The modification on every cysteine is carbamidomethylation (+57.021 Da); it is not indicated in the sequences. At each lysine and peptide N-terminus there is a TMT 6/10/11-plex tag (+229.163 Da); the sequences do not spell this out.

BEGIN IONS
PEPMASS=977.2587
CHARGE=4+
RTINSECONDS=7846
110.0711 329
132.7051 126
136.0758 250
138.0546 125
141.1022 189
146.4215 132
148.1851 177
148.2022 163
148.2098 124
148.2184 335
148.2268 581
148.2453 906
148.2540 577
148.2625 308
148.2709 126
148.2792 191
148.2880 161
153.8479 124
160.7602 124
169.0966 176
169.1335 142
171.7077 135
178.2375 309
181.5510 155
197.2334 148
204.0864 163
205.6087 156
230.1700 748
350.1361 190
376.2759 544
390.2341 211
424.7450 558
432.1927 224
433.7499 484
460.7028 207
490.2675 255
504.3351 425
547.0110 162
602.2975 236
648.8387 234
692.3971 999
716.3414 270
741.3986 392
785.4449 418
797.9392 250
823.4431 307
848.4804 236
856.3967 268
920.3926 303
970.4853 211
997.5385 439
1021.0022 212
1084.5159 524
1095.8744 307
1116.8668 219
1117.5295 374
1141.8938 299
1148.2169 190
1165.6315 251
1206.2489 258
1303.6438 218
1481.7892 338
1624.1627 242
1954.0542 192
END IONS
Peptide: IHGLESMPALPSSGEAGVSFDLPAQADTLHSANK
Assignment confidence: 60%
Precursor neutral mass: 3905.006 Da
Fragment matches:
  376.28 y1
  785.44 y5
  1481.79 y12
  741.40 y12++
  797.94 y13++
  390.23 b5++
  433.75 b6++
  997.54 b7
  1165.63 b9
  648.84 y10-NH3++
  848.48 b6-H2O
  424.75 b6-H2O++
  490.27 b7-H2O++
  350.14 int SFD
  110.07 H immonium
  230.17 cleaved tag

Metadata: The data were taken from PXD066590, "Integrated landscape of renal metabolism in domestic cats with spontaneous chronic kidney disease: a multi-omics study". The biological material was derived from Felis catus. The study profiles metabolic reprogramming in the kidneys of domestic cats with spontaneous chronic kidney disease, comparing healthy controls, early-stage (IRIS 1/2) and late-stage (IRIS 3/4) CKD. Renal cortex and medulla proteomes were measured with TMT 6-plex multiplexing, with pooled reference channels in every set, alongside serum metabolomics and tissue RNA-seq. The sample: material: kidney medulla. Digested with trypsin. Source instrument: Orbitrap Fusion Lumos.